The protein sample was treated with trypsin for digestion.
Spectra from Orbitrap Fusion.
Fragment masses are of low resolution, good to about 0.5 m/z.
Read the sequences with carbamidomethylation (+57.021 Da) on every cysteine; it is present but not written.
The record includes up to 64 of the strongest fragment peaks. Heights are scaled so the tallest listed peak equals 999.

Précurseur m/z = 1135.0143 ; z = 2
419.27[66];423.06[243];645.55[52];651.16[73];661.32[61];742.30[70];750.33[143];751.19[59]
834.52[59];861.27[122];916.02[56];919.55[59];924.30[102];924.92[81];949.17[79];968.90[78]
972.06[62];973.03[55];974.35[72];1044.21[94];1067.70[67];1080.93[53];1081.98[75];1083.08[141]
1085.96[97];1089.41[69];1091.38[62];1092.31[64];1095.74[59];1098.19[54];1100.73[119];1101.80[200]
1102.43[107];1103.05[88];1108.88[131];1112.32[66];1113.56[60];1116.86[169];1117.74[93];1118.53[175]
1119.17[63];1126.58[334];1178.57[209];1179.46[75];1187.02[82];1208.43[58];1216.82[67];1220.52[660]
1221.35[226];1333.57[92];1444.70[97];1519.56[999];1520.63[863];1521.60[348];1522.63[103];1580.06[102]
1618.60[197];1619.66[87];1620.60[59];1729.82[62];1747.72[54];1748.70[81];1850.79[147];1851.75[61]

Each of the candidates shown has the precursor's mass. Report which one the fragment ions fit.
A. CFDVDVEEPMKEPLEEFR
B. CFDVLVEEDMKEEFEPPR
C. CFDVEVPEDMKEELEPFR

The answer is CFDVEVPEDMKEELEPFR, option C. Matched b and y ions: 7 for A, 4 for B and 15 for C.

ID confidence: confident
Ions assigned: {"419.27": "y3", "423.06": "b3", "651.16": "b5", "661.32": "y5", "750.33": "b6", "751.19": "b6 13C", "861.27": "b14(2+)", "919.55": "y7", "924.30": "y15(2+)", "974.35": "b16(2+)", "1091.38": "b9", "1178.57": "y9", "1179.46": "y9 13C", "1333.57": "b11-NH3", "1519.56": "y12", "1520.63": "y12 13C", "1618.60": "y13", "1619.66": "y13 13C", "1729.82": "y14-H2O", "1747.72": "y14", "1850.79": "b15", "1851.75": "b15 13C"}